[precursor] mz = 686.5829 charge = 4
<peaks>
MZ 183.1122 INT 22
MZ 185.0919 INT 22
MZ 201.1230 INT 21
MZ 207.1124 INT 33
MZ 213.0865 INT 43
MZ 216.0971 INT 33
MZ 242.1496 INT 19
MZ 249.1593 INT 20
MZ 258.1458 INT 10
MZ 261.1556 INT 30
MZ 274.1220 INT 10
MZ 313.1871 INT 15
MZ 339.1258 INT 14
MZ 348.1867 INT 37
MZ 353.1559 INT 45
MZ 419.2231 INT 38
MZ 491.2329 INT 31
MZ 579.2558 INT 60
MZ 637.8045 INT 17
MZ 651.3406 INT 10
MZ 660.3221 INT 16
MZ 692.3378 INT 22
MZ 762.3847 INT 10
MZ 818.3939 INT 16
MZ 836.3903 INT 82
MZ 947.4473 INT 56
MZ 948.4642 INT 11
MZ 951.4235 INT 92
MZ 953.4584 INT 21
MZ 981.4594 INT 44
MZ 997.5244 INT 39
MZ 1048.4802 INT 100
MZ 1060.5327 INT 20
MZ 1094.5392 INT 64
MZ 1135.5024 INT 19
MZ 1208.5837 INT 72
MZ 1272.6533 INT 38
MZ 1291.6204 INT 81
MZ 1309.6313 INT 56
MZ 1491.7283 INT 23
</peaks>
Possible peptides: {"TNHIGHTGYLNTVTVSPDGSLC[Carbamidomethyl]ASGGK": "near certain"}
Precursor error: -0.2 ppm | Explained intensity: 78% | Bonds covered: 17 of 26 | Protein: Small ribosomal subunit protein RACK1 (RACK1, P63244) | Residues: 186-212 | Measured neutral mass: 2742.302 Da | Residues the ladder does not order: T1-N2, I4-H6, T7-G8, V13-V15, G19-S20, G25-K27
Fragment ions: int TV-H2O 183.1122; int SP 185.0919; int TV 201.1230; int PD 213.0865; b2 216.0971; int GSL 258.1458; y3 261.1556; int LC[Carbamidomethyl] 274.1220; y4 348.1867; b3 353.1559; y5 419.2231; b9^2+ 491.2329; y6 579.2558; b6 660.3221; y7 692.3378; b8 818.3939; y9 836.3903; y10 951.4235; a9 953.4584; b9 981.4594; y11 1048.4802; b10 1094.5392; y12 1135.5024; b11 1208.5837; b12-H2O 1291.6204; b12 1309.6313; b14-H2O 1491.7283

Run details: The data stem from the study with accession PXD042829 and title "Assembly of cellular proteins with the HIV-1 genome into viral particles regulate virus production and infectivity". Source organism: Homo sapiens. Sample details: strain: SupT1; material: whole-cell lysate; dataset: whole-cell proteome. The digesting enzyme was trypsin. Mass spectrometer: Q Exactive. Fragments with a clear isotope pattern were recalculated as singly charged ions.